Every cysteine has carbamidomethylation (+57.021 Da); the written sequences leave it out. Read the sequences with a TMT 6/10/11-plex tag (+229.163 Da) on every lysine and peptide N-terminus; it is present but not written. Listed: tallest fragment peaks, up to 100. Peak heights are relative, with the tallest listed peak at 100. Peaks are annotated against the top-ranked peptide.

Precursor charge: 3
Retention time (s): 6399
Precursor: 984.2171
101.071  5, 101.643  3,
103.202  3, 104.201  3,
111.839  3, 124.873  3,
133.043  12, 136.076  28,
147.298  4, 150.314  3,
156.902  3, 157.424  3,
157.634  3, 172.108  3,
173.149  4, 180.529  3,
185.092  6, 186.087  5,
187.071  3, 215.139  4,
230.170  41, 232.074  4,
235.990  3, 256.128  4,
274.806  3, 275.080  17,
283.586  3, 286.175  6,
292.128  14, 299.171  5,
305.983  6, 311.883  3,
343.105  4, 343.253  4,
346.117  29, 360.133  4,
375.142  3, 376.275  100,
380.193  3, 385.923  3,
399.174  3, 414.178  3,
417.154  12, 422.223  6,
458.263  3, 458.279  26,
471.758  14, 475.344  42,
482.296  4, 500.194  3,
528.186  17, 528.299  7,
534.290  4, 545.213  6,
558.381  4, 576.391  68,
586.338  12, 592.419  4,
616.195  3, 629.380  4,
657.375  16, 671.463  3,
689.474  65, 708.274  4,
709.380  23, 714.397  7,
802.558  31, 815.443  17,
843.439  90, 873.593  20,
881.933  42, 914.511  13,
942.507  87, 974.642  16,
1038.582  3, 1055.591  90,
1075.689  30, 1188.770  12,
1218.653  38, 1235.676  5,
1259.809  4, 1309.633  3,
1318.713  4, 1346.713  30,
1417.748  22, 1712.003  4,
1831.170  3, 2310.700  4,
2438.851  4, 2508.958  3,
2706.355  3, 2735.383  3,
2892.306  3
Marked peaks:
376.275 y1
843.439 b6
1055.591 b8
942.507 b7
576.391 y3
689.474 y4
475.344 y2
230.170 tag ion
1218.653 b9
802.558 y5
1075.689 y8
1346.713 b10
346.117 int. ACN
136.076 imm. Y
458.279 b2
1417.748 b11
873.593 y6
275.080 int. CN
815.443 a6
974.642 y7
657.375 b4
292.128 int. YQ
914.511 a7
133.043 imm. C(cam)
417.154 int. ACNA
1188.770 y9
586.338 b3
714.397 b5
286.175 int. AIT
186.087 int. NA
101.071 imm. Q
299.171 int. NAI
232.074 int. AC
215.139 int. IT
558.381 y3-H2O
629.380 a4
1318.713 a10
343.253 b1
1259.809 y10
360.133 int. QAC
187.071 int. GE
671.463 y4-H2O
Rank 1: LDQAGEVLYQACNAITTAILTVK, probability 0.99
Mods: only the fixed ones | Precursor mass error: +1.5 ppm | Matched intensity: 80% | From protein: Titin (Ttn, A2ASS6) | Protein positions: 13249-13271 | Neutral mass: 2949.629 Da | Order taken from the database: C12-N13

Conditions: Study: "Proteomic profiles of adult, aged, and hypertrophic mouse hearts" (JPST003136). The sample was sourced from Mus musculus. The study examines how protein isoform usage in the mouse heart changes with age and with isoproterenol-induced pathological hypertrophy, compared with the fetal gene program. Adult and aged mice of both sexes received saline or isoproterenol by osmotic pump for 7 or 14 days. Left ventricle proteomes were multiplexed with TMT 10-plex. Left ventricles homogenized and sonicated, trypsin digested, TMT 10-plex labelled, high-pH reversed-phase fractionated; nanoLC on Easy-nLC, 120 min gradient, Q-Exactive HF DDA top 15. Conditions of this sample: strain: C57BL/6J; material: heart left ventricle. Enzyme used for proteolysis: trypsin. Precursor fragmentation: HCD.